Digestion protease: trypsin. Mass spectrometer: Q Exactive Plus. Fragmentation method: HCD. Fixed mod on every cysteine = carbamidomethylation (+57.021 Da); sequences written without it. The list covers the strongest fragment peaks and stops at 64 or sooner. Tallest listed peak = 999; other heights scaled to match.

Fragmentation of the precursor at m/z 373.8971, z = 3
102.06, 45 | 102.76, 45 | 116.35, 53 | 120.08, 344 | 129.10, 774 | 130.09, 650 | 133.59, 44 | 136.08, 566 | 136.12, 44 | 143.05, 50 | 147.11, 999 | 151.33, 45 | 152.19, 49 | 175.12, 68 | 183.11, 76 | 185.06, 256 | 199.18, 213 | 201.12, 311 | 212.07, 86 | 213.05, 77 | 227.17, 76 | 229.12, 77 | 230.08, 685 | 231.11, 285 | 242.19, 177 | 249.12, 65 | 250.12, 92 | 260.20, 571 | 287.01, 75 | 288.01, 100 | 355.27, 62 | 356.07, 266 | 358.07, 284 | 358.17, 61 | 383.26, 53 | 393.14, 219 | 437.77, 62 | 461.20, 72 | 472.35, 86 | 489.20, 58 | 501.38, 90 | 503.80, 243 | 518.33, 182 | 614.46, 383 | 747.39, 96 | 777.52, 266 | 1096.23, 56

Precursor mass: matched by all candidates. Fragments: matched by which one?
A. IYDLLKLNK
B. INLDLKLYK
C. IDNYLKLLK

C, namely IDNYLKLLK. b and y ions matched to peaks: 2 for A, 2 for B and 8 for C.

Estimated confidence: 99%
Annotated peaks: 147.11 (y1), 260.20 (y2), 501.38 (y4), 614.46 (y5), 777.52 (y6), 503.80 (y8++), 229.12 (b2), 747.39 (b6), 129.10 (y1-H2O), 130.09 (y1-NH3), 242.19 (y2-H2O), 355.27 (y3-H2O), 437.77 (y7-NH3++), 489.20 (b4-NH3), 201.12 (a2), 199.18 (internal LL-CO), 227.17 (internal LL), 230.08 (internal DN), 393.14 (internal DNY), 136.08 (Y immonium)